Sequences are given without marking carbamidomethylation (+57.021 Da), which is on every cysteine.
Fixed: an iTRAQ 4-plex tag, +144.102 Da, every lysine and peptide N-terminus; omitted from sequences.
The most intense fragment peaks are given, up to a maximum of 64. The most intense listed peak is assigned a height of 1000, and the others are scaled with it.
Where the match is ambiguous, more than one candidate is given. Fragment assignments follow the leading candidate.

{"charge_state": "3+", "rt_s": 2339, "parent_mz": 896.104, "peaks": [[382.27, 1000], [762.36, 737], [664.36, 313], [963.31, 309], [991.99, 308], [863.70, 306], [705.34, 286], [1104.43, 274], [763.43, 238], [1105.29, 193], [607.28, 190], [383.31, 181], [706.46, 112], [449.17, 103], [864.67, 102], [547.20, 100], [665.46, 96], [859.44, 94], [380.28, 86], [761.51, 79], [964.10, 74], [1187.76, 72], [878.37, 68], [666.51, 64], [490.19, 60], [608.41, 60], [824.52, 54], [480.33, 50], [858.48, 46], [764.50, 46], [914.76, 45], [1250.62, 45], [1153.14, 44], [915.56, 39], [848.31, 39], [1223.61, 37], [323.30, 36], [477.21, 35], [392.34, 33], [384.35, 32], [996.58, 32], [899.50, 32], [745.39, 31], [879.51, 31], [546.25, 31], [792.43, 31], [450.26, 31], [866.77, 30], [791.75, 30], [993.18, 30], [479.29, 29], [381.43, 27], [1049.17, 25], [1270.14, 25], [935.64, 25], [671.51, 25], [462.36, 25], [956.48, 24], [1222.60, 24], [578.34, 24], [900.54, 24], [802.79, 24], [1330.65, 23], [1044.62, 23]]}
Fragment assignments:
762.36 b5
863.70 b16++
956.48 b18++
763.43 b5 isotope
Call: M[+15.9949]ELDLELPPGTGGSPAEGGGSGGGGGLR at M+1
How sure: very weak, 30%
Measured neutral mass: 2685.290 Da (M+1 peak)

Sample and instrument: The sample derives from Homo sapiens. IMAC phosphopeptide enrichment, iTRAQ labelling (metastatic 116/117, parent 114/115), SCX fractionation, reversed-phase LC-MS/MS on LTQ Orbitrap Velos with HCD or CID fragmentation. Sample details: strain: HCT116; material: cells; extract: IMAC phosphopeptide enrichment; itraq mix: metastatic clone (116, 117) and non-metastatic parent clone (114, 115). For digestion, trypsin was used. Instrument used: LTQ Orbitrap Velos. Fragment masses are of low resolution, good to about 0.5 m/z.